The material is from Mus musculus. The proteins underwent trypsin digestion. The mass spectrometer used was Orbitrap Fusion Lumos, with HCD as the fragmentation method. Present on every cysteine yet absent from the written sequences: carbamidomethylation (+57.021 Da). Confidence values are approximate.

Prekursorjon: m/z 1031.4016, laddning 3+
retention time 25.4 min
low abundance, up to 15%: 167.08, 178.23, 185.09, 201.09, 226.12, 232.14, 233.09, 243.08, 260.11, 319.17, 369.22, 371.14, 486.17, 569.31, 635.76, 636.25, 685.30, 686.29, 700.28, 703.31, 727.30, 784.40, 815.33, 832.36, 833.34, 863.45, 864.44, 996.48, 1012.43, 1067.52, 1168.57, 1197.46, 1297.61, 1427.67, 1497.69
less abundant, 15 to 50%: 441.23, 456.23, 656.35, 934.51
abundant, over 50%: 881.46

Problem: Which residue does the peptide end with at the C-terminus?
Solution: Arginine, written R.

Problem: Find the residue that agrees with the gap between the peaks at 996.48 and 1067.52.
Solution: Gap 71.04: alanine (A), residue mass 71.04.

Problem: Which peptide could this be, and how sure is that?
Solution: EMQDKAES(ph)ES(ph)DGQAEETADPQSLHSGR
ID confidence: 99%
Alternatives: none

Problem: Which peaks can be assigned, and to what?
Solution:
y(2)+ 232.14
y(3)+ 319.17
y(4)+ 456.23
y(5)+ 569.31
y(6)+ 656.35
y(7)+ 784.40
y(8)+ 881.46
y(8)++ 441.23
y(9)+ 996.48
y(10)+ 1067.52
y(11)+ 1168.57
y(12)+ 1297.61
y(14)+ 1497.69
b(6)+ 703.31
y(8)-H2O+ 863.45
y(8)-NH3+ 864.44
b(2)-H2O+ 243.08
b(3)-H2O+ 371.14
b(4)-H2O+ 486.17
b(6)-H2O+ 685.30
b(6)-NH3+ 686.29
a(2)+ 233.09
AE internal 201.09
PQ internal 226.12
MQ internal 260.11

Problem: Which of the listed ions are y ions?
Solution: y2, y3, y4, y5, y6, y7, y8, y9, y10, y11, y12 and y14.

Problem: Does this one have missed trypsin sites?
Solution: Missed after K5; count 1.

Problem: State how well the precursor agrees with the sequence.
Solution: The theoretical m/z is 1031.3990, which gives an error of +2.5 ppm.

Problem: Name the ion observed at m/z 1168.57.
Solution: You are looking at y(11)+ at m/z 1168.57, which corresponds to the last 11 residues (TADPQSLHSGR), charge 1+.